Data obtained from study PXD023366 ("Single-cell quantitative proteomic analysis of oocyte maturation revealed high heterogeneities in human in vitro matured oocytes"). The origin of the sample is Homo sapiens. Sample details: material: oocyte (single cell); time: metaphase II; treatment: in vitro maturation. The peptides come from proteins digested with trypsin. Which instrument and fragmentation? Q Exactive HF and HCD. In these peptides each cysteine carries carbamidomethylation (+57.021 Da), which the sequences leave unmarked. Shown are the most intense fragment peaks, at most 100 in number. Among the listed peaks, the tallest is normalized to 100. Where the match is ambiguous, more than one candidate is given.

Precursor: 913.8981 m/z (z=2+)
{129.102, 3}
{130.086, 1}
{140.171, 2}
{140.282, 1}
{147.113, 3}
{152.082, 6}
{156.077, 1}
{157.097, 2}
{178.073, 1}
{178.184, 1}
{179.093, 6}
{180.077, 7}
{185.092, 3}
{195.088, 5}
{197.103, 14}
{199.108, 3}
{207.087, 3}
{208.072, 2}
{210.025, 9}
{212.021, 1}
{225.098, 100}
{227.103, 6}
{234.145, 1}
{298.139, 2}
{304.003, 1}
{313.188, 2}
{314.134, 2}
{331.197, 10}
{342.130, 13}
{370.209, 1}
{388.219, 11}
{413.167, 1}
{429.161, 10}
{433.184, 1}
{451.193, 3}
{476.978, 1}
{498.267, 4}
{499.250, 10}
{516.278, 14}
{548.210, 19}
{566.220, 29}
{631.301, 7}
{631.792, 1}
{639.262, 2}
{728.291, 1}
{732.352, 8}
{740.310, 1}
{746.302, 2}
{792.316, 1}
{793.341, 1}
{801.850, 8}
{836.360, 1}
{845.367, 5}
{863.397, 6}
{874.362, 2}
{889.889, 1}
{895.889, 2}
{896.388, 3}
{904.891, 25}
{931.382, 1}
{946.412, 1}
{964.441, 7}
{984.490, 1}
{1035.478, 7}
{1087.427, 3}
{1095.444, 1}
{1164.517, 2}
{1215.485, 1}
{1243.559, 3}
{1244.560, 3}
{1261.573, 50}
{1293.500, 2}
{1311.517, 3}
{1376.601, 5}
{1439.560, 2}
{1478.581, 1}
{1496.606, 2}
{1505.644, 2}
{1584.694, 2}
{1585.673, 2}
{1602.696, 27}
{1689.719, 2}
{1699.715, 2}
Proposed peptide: HSPEDPEATMTDQGPSK
Confidence in the match: 99%
Runners-up: none
Modified residues: none
Formula: C74H115N21O31S
Mass error: +1.5 ppm
Explained intensity: 87%
Taxon: Homo sapiens
Observed mass: 1825.782 Da
Residues the ladder does not order: none
Labelled peaks:
225.098	b2
1261.573	y12
566.220	b5
1602.696	y15
904.891	prec-H2O^2+
548.210	b5-H2O
197.103	a2
516.278	y5
342.130	internal PED
388.219	y4
499.250	y5-NH3
331.197	y3
429.161	internal SPED
801.850	y15^2+
732.352	y7
964.441	y9
631.301	y6
1035.478	y10
863.397	y8
227.103	internal PE
1376.601	y13
845.367	y16^2+
498.267	y5-H2O
1311.517	b12
1244.560	y12-H2O isotope
451.193	b4
1243.559	y12-H2O
129.102	y1-H2O
207.087	b2-H2O
185.092	internal SP
199.108	internal PE-CO
147.113	y1
1689.719	y16
1585.673	y15-NH3
157.097	internal SP-CO
1293.500	b12-H2O
298.139	internal PEA
1164.517	y11
639.262	internal PEDPEA
1584.694	y15-H2O
1505.644	y14
1496.606	b14
313.188	y3-H2O
314.134	internal SPE
1095.444	b10
433.184	b4-H2O
234.145	y2
792.316	b7
793.341	y15-NH3^2+
370.209	y4-H2O
130.086	y1-NH3
1478.581	b14-H2O
413.167	internal DPEA
836.360	y16-H2O^2+